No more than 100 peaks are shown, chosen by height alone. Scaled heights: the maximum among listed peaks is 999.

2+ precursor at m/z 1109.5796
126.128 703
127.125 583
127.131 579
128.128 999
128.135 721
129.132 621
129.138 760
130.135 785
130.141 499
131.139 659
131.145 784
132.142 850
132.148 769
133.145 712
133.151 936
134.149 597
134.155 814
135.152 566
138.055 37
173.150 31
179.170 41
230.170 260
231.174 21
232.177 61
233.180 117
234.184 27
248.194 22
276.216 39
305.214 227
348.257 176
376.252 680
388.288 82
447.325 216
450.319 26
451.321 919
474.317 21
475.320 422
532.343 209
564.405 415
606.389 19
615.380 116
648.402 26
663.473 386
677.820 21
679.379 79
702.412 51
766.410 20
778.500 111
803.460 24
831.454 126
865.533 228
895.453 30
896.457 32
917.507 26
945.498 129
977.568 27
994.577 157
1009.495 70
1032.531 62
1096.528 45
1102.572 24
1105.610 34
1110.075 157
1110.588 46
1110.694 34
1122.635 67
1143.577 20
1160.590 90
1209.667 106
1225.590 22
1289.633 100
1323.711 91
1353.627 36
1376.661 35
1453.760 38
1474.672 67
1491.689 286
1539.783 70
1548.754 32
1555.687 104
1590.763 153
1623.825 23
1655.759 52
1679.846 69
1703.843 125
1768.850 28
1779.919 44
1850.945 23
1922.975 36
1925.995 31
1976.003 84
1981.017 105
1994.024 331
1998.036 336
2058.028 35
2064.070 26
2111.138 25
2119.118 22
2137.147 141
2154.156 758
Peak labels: y1 +K(+304.21) = 451.321 | y2 +I = 564.405 | y3 +V = 663.473 | y4 +D = 778.500 | y5 +S = 865.533 | y6 +E = 994.577 | y7 +Q = 1122.635 | y8 +S = 1209.667 | y9 +N = 1323.711 | y11 +SE = 1539.783 | b1 +(+304.21)-A = 376.252 | b2 +V = 475.320 | b3 +G = 532.343 | b4 +M(+15.99) = 679.379 | b5 +S = 766.410 | b6 +E = 895.453 | b7 +N = 1009.495 | b8 +S = 1096.528 | b10 +QE = 1353.627 | b12 +SD = 1555.687 | y7-NH3 = 1105.610 | y13-CH4SO = 1679.846 | b4-CH4SO = 615.380 | b5-CH4SO = 702.412 | b6-CH4SO = 831.454 | b7-CH4SO = 945.498 | b8-CH4SO = 1032.531 | b9-CH4SO = 1160.590 | b10-CH4SO = 1289.633 | b11-CH4SO = 1376.661 | b12-CH4SO = 1491.689 | b13-CH4SO = 1590.763 | b14-CH4SO = 1703.843 | a1 = 348.257 | a2 = 447.325 | cleaved tag = 305.214 | tag reporter = 126.128 | tag reporter = 127.125 | tag reporter = 127.131 | tag reporter = 128.128 | tag reporter = 128.135 | tag reporter = 129.132 | tag reporter = 129.138 | tag reporter = 130.135 | tag reporter = 130.141 | tag reporter = 131.139 | tag reporter = 131.145 | tag reporter = 132.142 | tag reporter = 132.148 | tag reporter = 133.145 | tag reporter = 133.151 | tag reporter = 134.149 | tag reporter = 134.155 | tag reporter = 135.152 | b6 13C = 896.457
Potential peptides:
  (+304.21)-AVGM(+15.99)SENSQESDVIK(+304.21) [99%]
Modifications: a TMTpro tag on the N-terminus, oxidation on M4 and a TMTpro tag on K15
Elemental formula: C80[13C]14H158N20[15N]4O34S
Protein match: Myomesin-2 (MYOM2, P54296)
Residues: 689-703
Residues whose order the peaks leave open: none

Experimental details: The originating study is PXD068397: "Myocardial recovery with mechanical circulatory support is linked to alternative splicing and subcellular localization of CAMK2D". This sample is of Homo sapiens origin. Protease for the digest: trypsin. The peptides were measured on Q Exactive HF-X. The software merged each recognised isotope cluster into one peak at charge 1.